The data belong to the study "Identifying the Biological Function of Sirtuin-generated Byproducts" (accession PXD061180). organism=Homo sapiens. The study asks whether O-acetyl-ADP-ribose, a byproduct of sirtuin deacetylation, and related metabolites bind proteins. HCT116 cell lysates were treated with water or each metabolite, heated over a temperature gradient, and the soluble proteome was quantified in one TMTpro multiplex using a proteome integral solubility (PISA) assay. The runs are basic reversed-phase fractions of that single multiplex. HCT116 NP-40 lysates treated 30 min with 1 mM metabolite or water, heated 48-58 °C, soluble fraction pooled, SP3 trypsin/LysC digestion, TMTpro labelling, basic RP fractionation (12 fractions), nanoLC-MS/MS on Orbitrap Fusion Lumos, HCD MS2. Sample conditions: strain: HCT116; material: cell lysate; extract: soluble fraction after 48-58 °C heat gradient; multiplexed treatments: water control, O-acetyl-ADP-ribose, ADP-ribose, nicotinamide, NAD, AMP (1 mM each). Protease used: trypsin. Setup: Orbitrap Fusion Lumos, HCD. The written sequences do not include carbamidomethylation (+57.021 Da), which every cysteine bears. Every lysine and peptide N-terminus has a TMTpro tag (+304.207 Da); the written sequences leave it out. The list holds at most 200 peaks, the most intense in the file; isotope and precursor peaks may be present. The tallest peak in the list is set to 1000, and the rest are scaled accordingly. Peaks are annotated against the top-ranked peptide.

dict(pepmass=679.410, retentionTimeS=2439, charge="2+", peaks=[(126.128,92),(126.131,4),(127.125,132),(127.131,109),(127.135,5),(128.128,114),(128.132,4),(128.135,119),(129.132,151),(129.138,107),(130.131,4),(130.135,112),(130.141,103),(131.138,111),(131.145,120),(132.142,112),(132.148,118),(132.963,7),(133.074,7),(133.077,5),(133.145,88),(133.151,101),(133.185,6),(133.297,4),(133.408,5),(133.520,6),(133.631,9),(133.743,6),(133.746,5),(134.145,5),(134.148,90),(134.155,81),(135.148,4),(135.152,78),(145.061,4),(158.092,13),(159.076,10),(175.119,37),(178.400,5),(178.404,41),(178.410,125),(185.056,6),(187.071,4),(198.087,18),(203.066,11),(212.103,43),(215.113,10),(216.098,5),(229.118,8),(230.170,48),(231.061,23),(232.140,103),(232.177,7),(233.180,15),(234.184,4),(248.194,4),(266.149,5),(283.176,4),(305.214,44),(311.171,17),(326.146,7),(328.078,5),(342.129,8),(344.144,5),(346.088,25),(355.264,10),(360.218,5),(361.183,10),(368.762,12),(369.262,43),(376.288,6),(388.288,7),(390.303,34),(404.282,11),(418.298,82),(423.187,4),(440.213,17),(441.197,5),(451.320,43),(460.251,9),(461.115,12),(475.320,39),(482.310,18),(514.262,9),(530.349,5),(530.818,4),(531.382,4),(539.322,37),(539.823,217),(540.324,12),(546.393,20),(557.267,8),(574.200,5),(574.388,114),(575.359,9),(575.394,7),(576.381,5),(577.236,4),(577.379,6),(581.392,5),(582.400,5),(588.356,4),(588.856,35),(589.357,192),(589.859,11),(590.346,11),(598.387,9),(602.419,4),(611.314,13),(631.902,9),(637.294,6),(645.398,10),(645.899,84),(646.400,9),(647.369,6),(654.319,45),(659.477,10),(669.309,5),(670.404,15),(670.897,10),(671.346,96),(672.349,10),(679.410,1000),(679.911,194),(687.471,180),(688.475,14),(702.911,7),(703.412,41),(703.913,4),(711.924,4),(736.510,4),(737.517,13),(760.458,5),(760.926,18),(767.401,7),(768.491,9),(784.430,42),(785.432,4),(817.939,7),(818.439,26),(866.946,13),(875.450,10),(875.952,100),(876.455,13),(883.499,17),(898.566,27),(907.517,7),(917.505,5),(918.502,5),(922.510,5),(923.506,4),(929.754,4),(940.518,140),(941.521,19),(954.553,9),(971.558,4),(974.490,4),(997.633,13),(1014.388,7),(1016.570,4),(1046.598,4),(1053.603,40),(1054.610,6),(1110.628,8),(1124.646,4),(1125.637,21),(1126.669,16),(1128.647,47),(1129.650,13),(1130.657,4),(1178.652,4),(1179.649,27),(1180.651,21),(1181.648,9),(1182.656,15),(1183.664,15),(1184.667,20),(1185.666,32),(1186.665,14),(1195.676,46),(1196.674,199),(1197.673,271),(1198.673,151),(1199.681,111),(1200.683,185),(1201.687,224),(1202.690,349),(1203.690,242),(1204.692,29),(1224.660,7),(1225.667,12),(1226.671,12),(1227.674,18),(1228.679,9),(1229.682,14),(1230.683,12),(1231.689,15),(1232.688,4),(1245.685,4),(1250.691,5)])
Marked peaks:
m/z 175.119: y1 +R
m/z 232.140: y2 +G
m/z 361.183: y3 +E
m/z 460.251: y4 +V
m/z 671.346: y6 +PN
m/z 784.430: y7 +I
m/z 883.499: y8 +V
m/z 940.518: y9 +G
m/z 418.298: b1 +L
m/z 475.320: b2 +G
m/z 574.388: b3 +V
m/z 687.471: b4 +I
m/z 898.566: b6 +PN
m/z 997.633: b7 +V
m/z 1126.669: b8 +E
m/z 158.092: y1-NH3
m/z 215.113: y2-NH3
m/z 557.267: y5-NH3
m/z 654.319: y6-NH3
m/z 767.401: y7-NH3
m/z 922.510: y9-H2O
m/z 390.303: a1
m/z 546.393: a3
m/z 659.477: a4
m/z 670.404: precursor-H2O 2+
m/z 670.897: precursor-NH3 2+
m/z 679.410: precursor 2+
m/z 311.171: internal-PNV
m/z 440.213: internal-PNVE
m/z 305.214: cleaved tag
m/z 126.128: reporter ion
m/z 126.131: reporter ion
m/z 127.125: reporter ion
m/z 127.131: reporter ion
m/z 127.135: reporter ion
m/z 128.128: reporter ion
m/z 128.132: reporter ion
m/z 128.135: reporter ion
m/z 129.132: reporter ion
m/z 129.138: reporter ion
m/z 130.131: reporter ion
m/z 130.135: reporter ion
m/z 130.141: reporter ion
m/z 131.138: reporter ion
m/z 131.145: reporter ion
m/z 132.142: reporter ion
m/z 132.148: reporter ion
m/z 133.145: reporter ion
m/z 133.151: reporter ion
m/z 134.145: reporter ion
m/z 134.148: reporter ion
m/z 134.155: reporter ion
m/z 135.148: reporter ion
m/z 135.152: reporter ion
m/z 575.394: b3 M+1
m/z 672.349: y6 M+1
m/z 679.911: precursor 2+ M+1
m/z 688.475: b4 M+1
m/z 785.432: y7 M+1
m/z 923.506: y9-H2O M+1
m/z 941.521: y9 M+1
Peptide call: LGVIPNVEGR (confident)
Modified residues: only the fixed ones
Chemical formula: C54[13C]7H105N15[15N]2O17
Calculated mass: 1356.8050 Da
Explained intensity: 53%
Bonds covered: 8 of 9
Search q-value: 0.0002
Species: Homo sapiens